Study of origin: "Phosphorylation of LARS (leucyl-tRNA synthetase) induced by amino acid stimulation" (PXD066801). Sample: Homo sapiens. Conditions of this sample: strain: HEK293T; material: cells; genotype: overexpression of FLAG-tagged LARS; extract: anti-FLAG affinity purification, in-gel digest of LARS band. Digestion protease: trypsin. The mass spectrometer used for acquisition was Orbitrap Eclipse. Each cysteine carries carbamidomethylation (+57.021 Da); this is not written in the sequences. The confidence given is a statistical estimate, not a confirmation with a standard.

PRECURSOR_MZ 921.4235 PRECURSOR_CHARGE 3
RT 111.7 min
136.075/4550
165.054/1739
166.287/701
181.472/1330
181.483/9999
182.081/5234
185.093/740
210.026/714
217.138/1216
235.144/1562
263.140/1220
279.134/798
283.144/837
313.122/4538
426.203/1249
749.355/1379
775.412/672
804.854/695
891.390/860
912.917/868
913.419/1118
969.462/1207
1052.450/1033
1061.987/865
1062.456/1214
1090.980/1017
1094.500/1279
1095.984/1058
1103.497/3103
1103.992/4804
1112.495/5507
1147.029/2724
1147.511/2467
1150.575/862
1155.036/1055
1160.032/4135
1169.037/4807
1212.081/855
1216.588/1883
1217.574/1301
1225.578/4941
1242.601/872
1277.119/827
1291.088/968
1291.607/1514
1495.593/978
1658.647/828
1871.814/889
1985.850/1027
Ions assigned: {"182.081": "y1", "313.122": "y2", "263.140": "b2", "426.203": "b3", "1985.850": "b17", "1112.495": "b19^2", "1169.037": "b20^2", "1225.578": "b21^2", "1291.088": "b22^2", "804.854": "y13-H2O^2", "1103.497": "b19-H2O^2", "1103.992": "b19-NH3^2", "1160.032": "b20-H2O^2", "1216.588": "b21-H2O^2", "235.144": "a2", "185.093": "int(SP)", "136.075": "imm Y"}
Shortlist:
- VYYSPGPKDEDEDYIVDHTIIMY [strong]
Formula: C126H180N26O42S; Mass error: +0.6 ppm; Matched intensity: 53%; Cleavages seen: 7 of 22; Termini: one end was not made by the enzyme; Order taken from the database: V1-Y2, S4-D17, H18-T19